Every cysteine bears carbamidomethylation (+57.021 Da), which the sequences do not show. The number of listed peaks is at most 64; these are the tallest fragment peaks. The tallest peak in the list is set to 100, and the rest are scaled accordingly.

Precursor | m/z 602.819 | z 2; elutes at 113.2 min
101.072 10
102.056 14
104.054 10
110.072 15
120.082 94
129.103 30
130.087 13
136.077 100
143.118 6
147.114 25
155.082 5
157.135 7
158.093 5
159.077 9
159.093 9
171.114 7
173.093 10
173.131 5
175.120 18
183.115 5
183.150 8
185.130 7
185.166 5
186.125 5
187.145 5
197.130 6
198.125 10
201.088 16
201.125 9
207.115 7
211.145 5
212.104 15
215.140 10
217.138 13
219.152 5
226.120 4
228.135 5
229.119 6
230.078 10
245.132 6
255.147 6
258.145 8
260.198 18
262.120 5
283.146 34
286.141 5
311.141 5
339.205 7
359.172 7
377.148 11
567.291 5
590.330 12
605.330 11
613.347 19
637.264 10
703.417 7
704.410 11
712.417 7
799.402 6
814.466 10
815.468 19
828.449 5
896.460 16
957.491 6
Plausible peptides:
* TGNDLVDMVLK (90%)
Chemical formula: C51H89N13O18S
Matched intensity: 14%
Organism: Candida albicans
Observed mass: 1203.623 Da
Ion assignments:
* 104.054 = imm(M)
* 129.103 = y1-H2O
* 130.087 = y1-NH3
* 147.114 = y1
* 159.077 = b2
* 260.198 = y2
* 704.410 = y6

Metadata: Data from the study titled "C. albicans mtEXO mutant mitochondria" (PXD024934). The sample under study is from Candida albicans. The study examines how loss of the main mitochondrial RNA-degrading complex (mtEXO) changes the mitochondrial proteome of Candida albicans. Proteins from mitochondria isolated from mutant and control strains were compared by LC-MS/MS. Isolated mitochondria; filter-aided sample preparation with trypsin digestion on 30 kDa spin filters; LC-MS/MS on an LTQ Orbitrap Elite. Experimental condition: material: isolated mitochondria; extract: FASP trypsin digest. Digestion of the proteins employed trypsin. Instrument and fragmentation method: LTQ Orbitrap Elite, HCD.